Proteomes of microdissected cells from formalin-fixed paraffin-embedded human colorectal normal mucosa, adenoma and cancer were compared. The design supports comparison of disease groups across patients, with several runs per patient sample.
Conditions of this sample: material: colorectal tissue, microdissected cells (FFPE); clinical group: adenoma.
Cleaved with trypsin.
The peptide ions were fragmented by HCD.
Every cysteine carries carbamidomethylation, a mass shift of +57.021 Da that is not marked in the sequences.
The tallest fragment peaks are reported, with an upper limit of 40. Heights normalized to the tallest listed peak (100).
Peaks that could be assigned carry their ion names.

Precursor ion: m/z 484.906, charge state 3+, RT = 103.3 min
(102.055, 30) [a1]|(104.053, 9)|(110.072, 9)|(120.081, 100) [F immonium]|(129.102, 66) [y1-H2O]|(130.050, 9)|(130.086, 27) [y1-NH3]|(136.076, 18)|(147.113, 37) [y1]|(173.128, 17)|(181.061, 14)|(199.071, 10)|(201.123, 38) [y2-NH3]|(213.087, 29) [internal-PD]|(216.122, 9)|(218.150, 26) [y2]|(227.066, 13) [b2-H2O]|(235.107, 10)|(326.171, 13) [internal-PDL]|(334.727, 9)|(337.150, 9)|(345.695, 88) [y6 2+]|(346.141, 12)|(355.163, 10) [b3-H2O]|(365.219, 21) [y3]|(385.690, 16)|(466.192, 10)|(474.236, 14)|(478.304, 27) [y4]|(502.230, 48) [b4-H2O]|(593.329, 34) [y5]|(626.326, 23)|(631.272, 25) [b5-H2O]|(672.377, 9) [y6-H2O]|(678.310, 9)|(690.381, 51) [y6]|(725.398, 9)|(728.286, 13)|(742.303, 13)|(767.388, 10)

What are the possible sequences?
  EDKFENPDLFAK, 99%

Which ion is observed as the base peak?
m/z: 120.081 | Ion: F immonium | Description: the immonium ion of phenylalanine

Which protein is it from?
Protein diaphanous homolog 2 (DIAPH2, O60879), residues 662 to 673.

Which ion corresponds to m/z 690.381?
That peak, m/z 690.381, is y6: the last 6 residues (PDLFAK), charge 1+.

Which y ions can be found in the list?
y1, y2, y3, y4, y5 and y6.